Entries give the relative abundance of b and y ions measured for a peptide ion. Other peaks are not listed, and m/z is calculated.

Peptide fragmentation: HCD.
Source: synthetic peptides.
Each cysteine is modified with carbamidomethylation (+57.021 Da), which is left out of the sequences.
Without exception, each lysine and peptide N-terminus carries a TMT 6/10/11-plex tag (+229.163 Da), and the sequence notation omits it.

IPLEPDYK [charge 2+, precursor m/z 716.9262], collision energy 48
(343.254,810) [b1]
(376.276,490) [y1]
(440.307,110) [b2]
(539.339,1000) [y2]
(553.391,70) [b3]
(654.366,130) [y3]
(682.434,30) [b4]
(751.419,450) [y4]
(880.461,50) [y5]
(993.545,30) [y6]
(1090.598,40) [y7]

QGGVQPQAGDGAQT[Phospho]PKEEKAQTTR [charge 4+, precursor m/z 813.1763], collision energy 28
(175.119,30) [y1]
(467.288,70) [y6^2]
(472.272,90) [b3]
(531.809,50) [y7^2]
(549.326,1000) [y10^3]
(571.340,230) [b4]
(695.036,390) [y14^3]
(699.399,670) [b5]
(733.379,30) [y15^3]
(752.386,40) [y16^3]
(776.065,40) [y17^3]
(823.486,160) [y10^2]
(851.102,390) [y19^3]
(1025.862,30) [b23^3]
(1042.051,70) [y14^2]
(1128.075,130) [y16^2]
(1163.594,130) [y17^2]
(1167.596,150) [b10]
(1276.150,120) [y19^2]

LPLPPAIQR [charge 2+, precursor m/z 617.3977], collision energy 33
(175.119,110) [y1]
(303.178,10) [y2]
(341.206,70) [y6^2]
(343.254,1000) [b1]
(440.307,30) [b2]
(553.391,180) [b3]
(584.352,20) [y5]
(681.404,160) [y6]
(794.488,20) [y7]
(818.534,60) [b6]
(891.541,940) [y8]
(931.618,30) [b7]
(1059.676,30) [b8]

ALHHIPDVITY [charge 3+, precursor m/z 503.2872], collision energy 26
(182.081,480) [y1]
(283.129,500) [y2]
(344.708,290) [b4^2]
(401.250,490) [b5^2]
(414.291,20) [b2]
(449.777,20) [b6^2]
(507.290,380) [b7^2]
(551.350,170) [b3]
(556.824,1000) [b8^2]
(613.366,620) [b9^2]
(663.890,110) [b10^2]
(688.409,220) [b4]
(801.493,770) [b5]

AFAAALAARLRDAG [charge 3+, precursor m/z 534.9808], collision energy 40
(147.076,38) [y2]
(301.207,94) [b1]
(379.717,38) [y7^2]
(418.204,57) [y4]
(448.276,94) [b2]
(519.313,547) [b3]
(531.289,132) [y5]
(536.827,57) [b9^2]
(542.815,57) [y11^2]
(590.350,1000) [b4]
(651.867,264) [y13^2]
(661.387,1000) [b5]
(687.390,132) [y6]
(774.471,113) [b6]
(829.464,76) [y8]
(942.548,57) [y9]

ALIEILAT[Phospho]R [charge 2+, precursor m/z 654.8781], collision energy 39
(175.119,360) [y1]
(301.207,440) [b1]
(414.291,460) [b2]
(527.375,280) [b3]
(656.418,1000) [b4]
(769.502,660) [b5]
(882.586,290) [b6]
(953.623,70) [b7]

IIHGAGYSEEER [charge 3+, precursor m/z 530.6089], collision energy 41
(175.119,250) [y1]
(297.202,570) [b3^2]
(304.162,190) [y2]
(325.713,410) [b4^2]
(343.254,560) [b1]
(361.232,90) [b5^2]
(389.742,140) [b6^2]
(433.204,80) [y3]
(456.338,1000) [b2]
(562.247,60) [y4]
(593.397,50) [b3]
(649.279,220) [y5]
(650.419,30) [b4]
(721.456,20) [b5]
(778.477,30) [b6]
(812.342,60) [y6]
(869.364,230) [y7]
(940.401,100) [y8]
(997.422,190) [y9]
(1134.481,10) [y10]

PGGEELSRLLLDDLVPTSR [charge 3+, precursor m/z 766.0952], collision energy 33
(175.119,270) [y1]
(460.251,200) [y4]
(528.288,200) [b8^2]
(559.320,50) [y5]
(570.308,90) [b4]
(584.830,30) [b9^2]
(641.372,60) [b10^2]
(672.404,500) [y6]
(697.914,80) [b11^2]
(699.351,130) [b5]
(755.427,990) [b12^2]
(787.431,460) [y7]
(799.467,190) [y14^2]
(812.435,70) [b6]
(812.941,1000) [b13^2]
(863.989,90) [y15^2]
(869.483,210) [b14^2]
(902.458,90) [y8]
(919.017,290) [b15^2]
(985.531,40) [y18^2]
(1015.542,60) [y9]
(1061.583,90) [b18^2]
(1241.710,40) [y11]

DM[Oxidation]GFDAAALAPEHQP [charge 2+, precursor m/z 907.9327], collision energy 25
(244.129,10) [y2]
(345.197,30) [b1]
(381.188,60) [y3]
(607.283,170) [y5]
(678.321,50) [y6]
(786.372,200) [b13^2]
(791.405,10) [y7]
(811.349,50) [b5]
(850.401,1000) [b14^2]
(862.442,20) [y8]
(953.424,20) [b7]
(1004.516,20) [y10]
(1024.461,30) [b8]
(1137.545,80) [b9]
(1208.582,200) [b10]
(1434.677,30) [b12]
(1571.736,10) [b13]

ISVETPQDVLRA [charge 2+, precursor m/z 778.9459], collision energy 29
(246.156,57) [y2]
(343.254,792) [b1]
(359.240,57) [y3]
(430.286,226) [b2]
(458.309,1000) [y4]
(529.355,245) [b3]
(573.336,19) [y5]
(658.397,472) [b4]
(734.422,509) [b11^2]
(759.445,585) [b5]
(798.447,302) [y7]
(899.495,302) [y8]
(984.556,57) [b7]
(1028.537,189) [y9]
(1099.583,528) [b8]
(1127.605,132) [y10]
(1198.652,57) [b9]
(1214.638,604) [y11]

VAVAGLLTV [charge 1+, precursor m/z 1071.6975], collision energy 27
(329.239,180) [b1]
(400.276,260) [b2]
(499.344,550) [b3]
(570.381,550) [b4]
(573.361,10) [y6]
(627.403,350) [b5]
(672.429,10) [y7]
(740.487,920) [b6]
(743.466,30) [y8]
(853.571,1000) [b7]
(954.619,500) [b8]

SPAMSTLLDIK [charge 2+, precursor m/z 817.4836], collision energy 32
(317.202,760) [b1]
(376.276,400) [y1]
(485.292,130) [b3]
(489.360,1000) [y2]
(604.387,250) [y3]
(616.333,180) [b4]
(659.386,100) [y10^2]
(703.365,110) [b5]
(717.471,210) [y4]
(804.412,130) [b6]
(830.555,130) [y5]
(917.496,180) [b7]
(931.603,100) [y6]
(1018.635,210) [y7]
(1030.580,130) [b8]
(1145.607,690) [b9]
(1149.675,80) [y8]
(1220.712,40) [y9]
(1258.691,130) [b10]
(1317.765,530) [y10]